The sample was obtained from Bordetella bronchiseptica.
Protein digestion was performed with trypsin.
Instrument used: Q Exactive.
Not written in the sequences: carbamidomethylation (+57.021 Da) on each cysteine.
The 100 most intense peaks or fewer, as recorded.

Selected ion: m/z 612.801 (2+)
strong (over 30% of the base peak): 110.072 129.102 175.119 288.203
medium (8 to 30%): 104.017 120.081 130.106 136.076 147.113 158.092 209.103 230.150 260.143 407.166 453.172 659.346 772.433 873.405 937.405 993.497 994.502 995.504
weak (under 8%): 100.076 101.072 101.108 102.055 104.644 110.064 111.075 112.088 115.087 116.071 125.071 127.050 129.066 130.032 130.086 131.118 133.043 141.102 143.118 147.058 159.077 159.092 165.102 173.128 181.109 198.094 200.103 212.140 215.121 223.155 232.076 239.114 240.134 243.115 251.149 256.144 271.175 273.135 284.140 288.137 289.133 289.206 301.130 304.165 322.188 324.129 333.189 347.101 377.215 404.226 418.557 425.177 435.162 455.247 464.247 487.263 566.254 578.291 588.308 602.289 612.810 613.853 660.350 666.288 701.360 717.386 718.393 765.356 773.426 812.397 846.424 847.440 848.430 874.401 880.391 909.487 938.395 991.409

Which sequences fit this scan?
* EDAHLAQGDLR: 0.99

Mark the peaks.
- 175.119: y1
- 288.203: y2
- 588.308: y5
- 659.346: y6
- 772.433: y7
- 909.487: y8
- 455.247: y8++
- 453.172: b4
- 566.254: b5
- 765.356: b7
- 937.405: b9
- 158.092: y1-NH3
- 271.175: y2-NH3
- 435.162: b4-H2O
- 102.055: a1
- 425.177: a4
- 322.188: int(AHL)
- 324.129: int(DAH)
- 101.072: imm. Q
- 110.072: imm. H
- 112.088: imm. R-NH3
- 111.075: imm. H iso1
- 289.206: y2 iso1
- 660.350: y6 iso1

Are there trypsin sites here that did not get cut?
No, none.

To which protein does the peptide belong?
Release factor glutamine methyltransferase (prmC, A0ABR4RJX9), residues 185 to 195.

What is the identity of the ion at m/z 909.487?
The peak at m/z 909.487 belongs to y8, i.e. the last 8 residues (HLAQGDLR), charge 1+.

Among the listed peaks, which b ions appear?
b4, b5, b7 and b9.